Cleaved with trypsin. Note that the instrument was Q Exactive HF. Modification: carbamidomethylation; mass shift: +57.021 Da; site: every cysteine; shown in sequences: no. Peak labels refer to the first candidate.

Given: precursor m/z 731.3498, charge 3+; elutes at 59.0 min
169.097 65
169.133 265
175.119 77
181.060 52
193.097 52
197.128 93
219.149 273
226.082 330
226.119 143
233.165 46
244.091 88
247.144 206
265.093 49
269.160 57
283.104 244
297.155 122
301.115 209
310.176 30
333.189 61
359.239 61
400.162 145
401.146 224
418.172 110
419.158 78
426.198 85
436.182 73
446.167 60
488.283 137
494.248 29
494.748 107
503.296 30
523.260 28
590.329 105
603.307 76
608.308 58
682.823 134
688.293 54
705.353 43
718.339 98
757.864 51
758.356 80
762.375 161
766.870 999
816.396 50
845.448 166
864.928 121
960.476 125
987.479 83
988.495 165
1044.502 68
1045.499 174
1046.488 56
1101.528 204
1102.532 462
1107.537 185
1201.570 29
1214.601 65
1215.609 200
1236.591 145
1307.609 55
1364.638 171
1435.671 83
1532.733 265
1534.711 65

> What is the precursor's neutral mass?
The expression (m/z − 1.00728) × 3 evaluates to 2191.028 Da.

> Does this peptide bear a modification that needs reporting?
No.

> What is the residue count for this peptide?
The peptide has 20 residues.

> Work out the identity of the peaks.
- 169.097: int PA
- 169.133: int PV-CO
- 175.119: y1+
- 197.128: int PV
- 226.082: b2-H2O+
- 226.119: int PAG
- 244.091: b2+
- 283.104: b3-H2O+
- 297.155: int PAGA
- 301.115: b3+
- 359.239: y3+
- 426.198: int PAGAE
- 446.167: b4-H2O+
- 488.283: y4+
- 603.307: y5+
- 682.823: y12++
- 718.339: y13++
- 757.864: y14-H2O++
- 758.356: y14-NH3++
- 766.870: y14++
- 816.396: y15++
- 845.448: y7+
- 864.928: y16++
- 960.476: y8+
- 1107.537: y9+
- 1236.591: y10+
- 1307.609: y11+
- 1364.638: y12+
- 1435.671: y13+
- 1532.733: y14+

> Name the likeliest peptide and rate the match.
ENGYPVPAGAEFDNKDEALR
ID confidence: near certain, 99%
Likely co-fragmented peptide: FVIGGPQGDSGLTGR, 2+, precursor 730.88. Ions: b2+ 247.144, y3+ 333.189, y5+ 503.296, y7+ 705.353, y8+ 762.375, y10+ 987.479, y11+ 1044.502, y12+ 1101.528, y13+ 1214.601